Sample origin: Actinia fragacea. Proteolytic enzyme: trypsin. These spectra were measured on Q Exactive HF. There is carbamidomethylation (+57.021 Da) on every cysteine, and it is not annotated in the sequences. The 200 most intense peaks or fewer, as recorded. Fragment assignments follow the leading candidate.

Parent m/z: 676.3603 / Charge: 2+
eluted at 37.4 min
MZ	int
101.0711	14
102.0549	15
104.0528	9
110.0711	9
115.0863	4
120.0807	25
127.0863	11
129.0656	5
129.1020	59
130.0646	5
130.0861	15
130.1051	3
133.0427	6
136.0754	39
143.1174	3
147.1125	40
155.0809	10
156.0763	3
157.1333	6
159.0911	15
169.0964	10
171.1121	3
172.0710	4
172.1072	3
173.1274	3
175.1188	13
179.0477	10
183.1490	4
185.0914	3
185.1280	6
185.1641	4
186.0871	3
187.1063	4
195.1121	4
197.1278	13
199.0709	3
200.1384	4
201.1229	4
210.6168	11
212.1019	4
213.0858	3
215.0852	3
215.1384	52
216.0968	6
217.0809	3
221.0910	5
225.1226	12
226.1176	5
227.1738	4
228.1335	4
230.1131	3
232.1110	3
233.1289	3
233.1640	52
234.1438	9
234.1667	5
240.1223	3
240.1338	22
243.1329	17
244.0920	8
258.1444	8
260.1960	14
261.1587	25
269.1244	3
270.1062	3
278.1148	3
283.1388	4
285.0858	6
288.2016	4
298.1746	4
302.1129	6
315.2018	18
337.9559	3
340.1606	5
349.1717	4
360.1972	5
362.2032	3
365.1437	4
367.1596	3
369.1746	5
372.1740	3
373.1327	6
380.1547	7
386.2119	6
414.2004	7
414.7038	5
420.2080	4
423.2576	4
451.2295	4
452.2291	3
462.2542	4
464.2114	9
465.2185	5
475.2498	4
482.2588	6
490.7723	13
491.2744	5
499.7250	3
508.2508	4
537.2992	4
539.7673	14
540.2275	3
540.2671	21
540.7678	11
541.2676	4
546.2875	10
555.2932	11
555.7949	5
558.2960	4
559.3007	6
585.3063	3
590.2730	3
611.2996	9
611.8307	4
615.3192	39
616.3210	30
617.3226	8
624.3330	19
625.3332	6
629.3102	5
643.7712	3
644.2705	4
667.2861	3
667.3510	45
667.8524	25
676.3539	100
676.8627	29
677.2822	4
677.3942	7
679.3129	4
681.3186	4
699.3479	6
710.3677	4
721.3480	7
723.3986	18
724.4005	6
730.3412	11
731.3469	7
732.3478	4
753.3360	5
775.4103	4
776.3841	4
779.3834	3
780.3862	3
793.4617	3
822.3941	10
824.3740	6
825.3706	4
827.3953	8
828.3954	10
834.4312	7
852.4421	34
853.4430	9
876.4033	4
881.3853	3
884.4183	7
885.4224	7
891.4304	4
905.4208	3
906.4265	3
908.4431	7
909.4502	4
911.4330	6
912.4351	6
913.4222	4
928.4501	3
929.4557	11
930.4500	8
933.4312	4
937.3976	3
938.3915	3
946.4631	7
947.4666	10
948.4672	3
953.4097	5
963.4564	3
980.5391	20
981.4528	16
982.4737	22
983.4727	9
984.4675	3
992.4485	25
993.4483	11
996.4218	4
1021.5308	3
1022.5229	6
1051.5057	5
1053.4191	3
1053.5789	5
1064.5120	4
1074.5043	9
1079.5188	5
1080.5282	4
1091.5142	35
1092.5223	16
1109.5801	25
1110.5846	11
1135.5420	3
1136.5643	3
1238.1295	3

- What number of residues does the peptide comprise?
  11 residues long.

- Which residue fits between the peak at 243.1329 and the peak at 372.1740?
  That is a gap of 129.0411, so it matches glutamate (E) (residue mass 129.0426).

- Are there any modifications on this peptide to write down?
  Modifications to report: none.

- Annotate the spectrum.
  147.1125 y1, 260.1960 y2, 423.2576 y3, 537.2992 y4, 624.3330 y5, 723.3986 y6, 362.2032 y6^2, 852.4421 y7, 980.5391 y8, 490.7723 y8^2, 1109.5801 y9, 555.2932 y9^2, 611.8307 y10^2, 243.1329 b2, 372.1740 b3, 629.3102 b5, 929.4557 b8, 129.1020 y1-H2O, 130.0861 y1-NH3, 834.4312 y7-H2O, 546.2875 y9-H2O^2, 225.1226 b2-H2O, 482.2588 b4-H2O, 611.2996 b5-H2O, 710.3677 b6-H2O, 912.4351 b8-NH3, 1074.5043 b9-H2O, 102.0549 a1, 215.1384 a2, 667.3510 precursor-H2O^2, 676.3539 precursor^2, 365.1437 int(SNY), 464.2114 int(VSNY), 136.0754 imm Y, 130.1051 y1-H2O M+1, 465.2185 int(VSNY) M+1, 491.2744 y8^2 M+1, 555.7949 y9^2 M+1, 625.3332 y5 M+1, 667.8524 precursor-H2O^2 M+1, 724.4005 y6 M+1, 853.4430 y7 M+1, 1110.5846 y9 M+1

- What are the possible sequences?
  EIEKEVSNYLK
How sure: 99%
Other candidates: nothing close

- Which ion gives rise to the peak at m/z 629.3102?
  The signal at m/z 629.3102 is annotated b5: the first 5 residues (EIEKE), charge 1+.

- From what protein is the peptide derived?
  Elongation factor 1-alpha (LOC116294151, A0A6P8HMH9, Actinia tenebrosa), residues 177 to 187.

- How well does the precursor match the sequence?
  Theory gives m/z 676.3588; the error is then +2.2 ppm.